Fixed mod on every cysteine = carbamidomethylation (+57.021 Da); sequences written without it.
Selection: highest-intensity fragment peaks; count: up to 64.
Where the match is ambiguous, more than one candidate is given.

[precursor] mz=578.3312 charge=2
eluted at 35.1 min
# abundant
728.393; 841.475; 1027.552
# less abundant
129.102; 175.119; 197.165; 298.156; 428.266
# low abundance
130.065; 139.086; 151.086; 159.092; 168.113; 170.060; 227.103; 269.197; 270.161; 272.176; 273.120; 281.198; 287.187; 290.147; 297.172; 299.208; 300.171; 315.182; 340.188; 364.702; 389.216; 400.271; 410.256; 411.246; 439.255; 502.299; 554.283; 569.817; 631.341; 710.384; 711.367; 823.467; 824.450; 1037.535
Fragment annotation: 175.119: y1 +R; 290.147: y2 +D; 389.216: y3 +V; 502.299: y4 +L; 631.341: y5 +E; 728.393: y6 +P; 364.702: y6^2; 841.475: y7 +L; 1027.552: y8 +W; 315.182: b2 +KW; 428.266: b3 +L; 273.120: y2-17; 710.384: y6-18; 711.367: y6-17; 823.467: y7-18; 824.450: y7-17; 297.172: b2-18; 298.156: b2-17; 410.256: b3-18; 411.246: b3-17; 287.187: a2; 400.271: a3; 569.817: prec-17^2; 227.103: internal PE; 272.176: internal WL-28; 300.171: internal WL; 340.188: internal LPE; 439.255: internal PELV; 554.283: internal PELVD; 159.092: imm(W)
Peptide call: KWLPELVDR
Confidence in the match: secure
Competing matches: -
PTMs: none
Theoretical neutral mass: 1154.6448 Da
Explained intensity: 84%
Cleavages seen: 8 of 8
Source protein: Methylmalonate-semialdehyde/malonate-semialdehyde dehydrogenase [acylating], mitochondrial (Aldh6a1, Q9EQ20)
Position in protein: 331-339
Organism: Mus musculus

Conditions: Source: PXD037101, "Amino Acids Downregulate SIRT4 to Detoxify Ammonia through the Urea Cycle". The sample under study is from Mus musculus. FASP digestion with trypsin, immunoaffinity enrichment of carbamyl-lysine peptides with a pan-anti-carbamyl lysine antibody, desalting; nanoLC C18 reversed-phase on an Orbitrap Fusion Lumos, data-dependent acquisition with HCD fragmentation. Conditions of this sample: material: liver; extract: carbamyl-lysine peptide immunoenrichment. enzyme=trypsin. These are HCD spectra acquired on Orbitrap Fusion Lumos.